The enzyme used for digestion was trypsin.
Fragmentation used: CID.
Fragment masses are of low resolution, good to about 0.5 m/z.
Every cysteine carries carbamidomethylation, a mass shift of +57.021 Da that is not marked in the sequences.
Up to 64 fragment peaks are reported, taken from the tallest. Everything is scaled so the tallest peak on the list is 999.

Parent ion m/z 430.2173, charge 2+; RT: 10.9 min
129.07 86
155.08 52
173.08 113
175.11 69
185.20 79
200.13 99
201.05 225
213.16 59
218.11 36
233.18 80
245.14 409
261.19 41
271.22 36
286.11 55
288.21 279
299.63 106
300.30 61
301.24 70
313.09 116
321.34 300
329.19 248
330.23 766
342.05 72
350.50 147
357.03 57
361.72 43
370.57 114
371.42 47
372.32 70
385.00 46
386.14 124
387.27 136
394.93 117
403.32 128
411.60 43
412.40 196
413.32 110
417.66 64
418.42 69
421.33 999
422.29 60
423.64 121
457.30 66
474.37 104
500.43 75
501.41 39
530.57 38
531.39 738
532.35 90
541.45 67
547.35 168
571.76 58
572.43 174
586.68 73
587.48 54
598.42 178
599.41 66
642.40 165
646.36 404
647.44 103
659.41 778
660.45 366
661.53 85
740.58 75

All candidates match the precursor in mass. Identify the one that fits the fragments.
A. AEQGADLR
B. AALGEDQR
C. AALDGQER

A: AEQGADLR. b and y ions matched to peaks: 13 for A, 5 for B and 4 for C.

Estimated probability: 99%
Peak identities:
- 175.11: y1 +R
- 288.21: y2 +L
- 403.32: y3 +D
- 474.37: y4 +A
- 531.39: y5 +G
- 659.41: y6 +Q
- 330.23: y6^2
- 394.93: y7^2 +E
- 201.05: b2 +AE
- 329.19: b3 +Q
- 386.14: b4 +G
- 572.43: b6 +AD
- 271.22: y2-NH3
- 642.40: y6-NH3
- 173.08: a2
- 301.24: a3
- 421.33: p-H2O^2
- 532.35: y5 M+1
- 660.45: y6 M+1